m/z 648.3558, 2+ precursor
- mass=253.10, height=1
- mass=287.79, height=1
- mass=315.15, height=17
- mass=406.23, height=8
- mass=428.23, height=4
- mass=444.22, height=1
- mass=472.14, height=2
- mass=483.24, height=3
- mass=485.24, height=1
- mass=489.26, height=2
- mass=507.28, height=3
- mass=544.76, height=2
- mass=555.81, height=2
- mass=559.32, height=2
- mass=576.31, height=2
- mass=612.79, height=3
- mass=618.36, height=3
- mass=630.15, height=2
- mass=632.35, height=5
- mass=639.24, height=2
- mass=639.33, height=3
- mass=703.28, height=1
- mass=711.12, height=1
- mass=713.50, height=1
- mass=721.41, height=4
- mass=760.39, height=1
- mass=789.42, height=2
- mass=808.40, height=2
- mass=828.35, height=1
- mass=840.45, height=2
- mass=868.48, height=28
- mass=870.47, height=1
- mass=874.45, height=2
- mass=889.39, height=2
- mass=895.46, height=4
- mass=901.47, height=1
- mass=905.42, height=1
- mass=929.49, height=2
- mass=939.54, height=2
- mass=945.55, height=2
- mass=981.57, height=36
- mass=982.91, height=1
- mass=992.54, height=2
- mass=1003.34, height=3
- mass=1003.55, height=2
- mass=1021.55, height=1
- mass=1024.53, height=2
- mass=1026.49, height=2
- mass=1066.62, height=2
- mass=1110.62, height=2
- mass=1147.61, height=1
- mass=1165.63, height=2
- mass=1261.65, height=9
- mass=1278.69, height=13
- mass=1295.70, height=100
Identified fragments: y4+ (406.23) | y5+ (507.28) | y6+ (721.41) | y7+ (868.48) | y8+ (981.57) | b2+ (315.15) | b3+ (428.23) | b5+ (789.42) | b7++ (489.26) | precursor+ (1295.70)
Call: WQIFK[hydroxyisobutyryl]TSATK [0.90]
Elemental formula: C61H94N14O17
Monoisotopic mass: 1294.6921 Da
Precursor mass error: +3.8 ppm
Matched intensity: 66%
Bond coverage: 6 of 9
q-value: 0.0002
Source protein: ADP-ribosylation factor-like protein 1 (Arl1, P61211)
Position in protein: 153-162
Taxon: Mus musculus
Neutral mass: 1294.697 Da
Order taken from the database: W1-Q2, A8-K10

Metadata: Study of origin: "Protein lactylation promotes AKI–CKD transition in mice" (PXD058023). Source species: Mus musculus. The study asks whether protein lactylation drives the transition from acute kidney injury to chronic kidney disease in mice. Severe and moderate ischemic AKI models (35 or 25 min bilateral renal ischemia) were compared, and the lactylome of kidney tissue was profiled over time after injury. The sample: material: kidney. Proteins were cut into peptides with trypsin. Instrument for these spectra: timsTOF Pro. Fragments with a clear isotope pattern were recalculated as singly charged ions.